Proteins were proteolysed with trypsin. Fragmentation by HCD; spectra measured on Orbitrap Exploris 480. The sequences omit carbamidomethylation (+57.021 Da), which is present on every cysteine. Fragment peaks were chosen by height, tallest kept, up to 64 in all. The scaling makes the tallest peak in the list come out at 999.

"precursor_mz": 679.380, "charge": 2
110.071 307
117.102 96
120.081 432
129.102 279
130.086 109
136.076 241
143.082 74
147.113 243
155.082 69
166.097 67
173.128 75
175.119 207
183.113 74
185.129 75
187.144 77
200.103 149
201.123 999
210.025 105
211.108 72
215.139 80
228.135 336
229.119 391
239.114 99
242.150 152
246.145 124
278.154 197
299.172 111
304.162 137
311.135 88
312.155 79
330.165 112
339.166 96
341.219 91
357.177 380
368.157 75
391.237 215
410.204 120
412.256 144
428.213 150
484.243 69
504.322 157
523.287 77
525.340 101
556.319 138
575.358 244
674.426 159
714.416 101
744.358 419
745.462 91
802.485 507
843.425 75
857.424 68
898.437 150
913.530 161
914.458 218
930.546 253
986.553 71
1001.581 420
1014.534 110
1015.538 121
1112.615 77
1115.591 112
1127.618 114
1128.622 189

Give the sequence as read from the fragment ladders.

The neutral mass calculated from the precursor m/z 679.380 and charge 2+ is 1356.745 Da.

y series, read from the C-terminus, beginning at water plus a proton (19.018):
y1 147.113: +128.095 = K
y2 278.154: +131.041 = M
y3 391.237: +113.083 = L/I
y4 504.322: +113.085 = L/I
y5 575.358: +71.036 = A
y6 674.426: +99.068 = V
y7 745.462: +71.036 = A
y8 802.485: +57.023 = G
y9 930.546: +128.061 = Q
y10 1001.581: +71.035 = A
Between the last y ion and the whole peptide (MH+): 356.17 = an unread stretch

The b-ion series, read from the N-terminus, with a start of 1.007 (one proton):
b2 229.119: +228.112 = a gap that could be D + L/I, or E + V, or M + P
b3 357.177: +128.058 = Q
b4 428.213: +71.036 = A

That gives (228.112 Da)QAQGAVALLMK; these steps do not settle the rest. L stands for leucine or isoleucine, which have the same mass.

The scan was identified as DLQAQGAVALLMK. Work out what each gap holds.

228.112 = DL (calculated 228.111)
Total: 1356.744 Da calculated, 1356.745 Da from the precursor.

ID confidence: almost certain
What each peak is: 201.123: a2, 802.485: y8, 1001.581: y10, 229.119: b2, 357.177: b3, 228.135: int GAV, 129.102: y1-H2O, 930.546: y9, 575.358: y5, 147.113: y1, 391.237: y3, 278.154: y2, 674.426: y6, 504.322: y4, 242.150: int LQ, 428.213: b4, 200.103: int QA, 410.204: b4-H2O, 299.172: int GAVA, 130.086: y1-NH3, 339.166: b3-H2O, 745.462: y7, 1112.615: y11-NH3, 185.129: int AL, 211.108: b2-H2O